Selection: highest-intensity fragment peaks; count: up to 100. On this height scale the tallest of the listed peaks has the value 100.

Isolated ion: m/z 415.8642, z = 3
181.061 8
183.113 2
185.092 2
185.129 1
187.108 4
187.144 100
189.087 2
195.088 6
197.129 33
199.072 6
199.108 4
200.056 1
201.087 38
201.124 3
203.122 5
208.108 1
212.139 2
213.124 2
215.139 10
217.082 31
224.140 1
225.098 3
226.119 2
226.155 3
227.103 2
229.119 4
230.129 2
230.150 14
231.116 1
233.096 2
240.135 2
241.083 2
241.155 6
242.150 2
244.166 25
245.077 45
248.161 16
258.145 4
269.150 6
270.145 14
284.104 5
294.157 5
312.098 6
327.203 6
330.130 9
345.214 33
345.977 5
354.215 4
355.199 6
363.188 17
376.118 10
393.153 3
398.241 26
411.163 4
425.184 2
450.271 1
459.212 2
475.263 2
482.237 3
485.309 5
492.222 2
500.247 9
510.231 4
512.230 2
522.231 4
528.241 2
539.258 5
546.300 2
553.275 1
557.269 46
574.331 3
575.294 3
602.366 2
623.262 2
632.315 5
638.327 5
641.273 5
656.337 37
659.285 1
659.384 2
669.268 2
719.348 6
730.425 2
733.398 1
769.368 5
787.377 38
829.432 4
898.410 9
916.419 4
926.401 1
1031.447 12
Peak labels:
ion	m/z
y3+ +SEK	363.188
y4+ +H	500.247
y5+ +G	557.269
y6+ +V	656.337
y7+ +M	787.377
y8+ +E	916.419
y9+ +D	1031.447
b2+ +TI	215.139
b4+ +DE	459.212
y2-H2O+	258.145
y4-H2O+	482.237
y5-H2O+	539.258
y6-H2O+	638.327
y7-H2O+	769.368
y8-H2O+	898.410
b2-H2O+	197.129
a2+	187.144
internal SE-CO	189.087
internal GH	195.088
internal SE-H2O	199.072
internal ID-CO	201.124
internal MV-CO	203.122
internal SE	217.082
internal HS	225.098
internal ID	229.119
internal MV	231.116
internal DE	245.077
internal VGH	294.157
internal DEM	376.118
internal GHSE	411.163
Match: TIDEMVGHSEK
Probability: 99%
Alternative assignments: n/a
Monoisotopic mass: 1244.5707 Da
Share of listed intensity explained: 58%
Cleavages seen: 7 of 10
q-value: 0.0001
From protein: Glutamate synthase [NADH] (GLT1, Q12680)
Residues: 1240-1250
Protein's organism: Saccharomyces cerevisiae
Neutral mass: 1244.571 Da
Residues whose order the peaks leave open: T1-I2, S9-K11

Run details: Organism: Saccharomyces cerevisiae. Conditions of this sample: material: affinity pull-down eluate. Digestion was done with trypsin. Instrument for these spectra: Orbitrap Fusion Lumos. Multiply charged fragments may be listed at their singly charged m/z, since the data were charge-deconvoluted.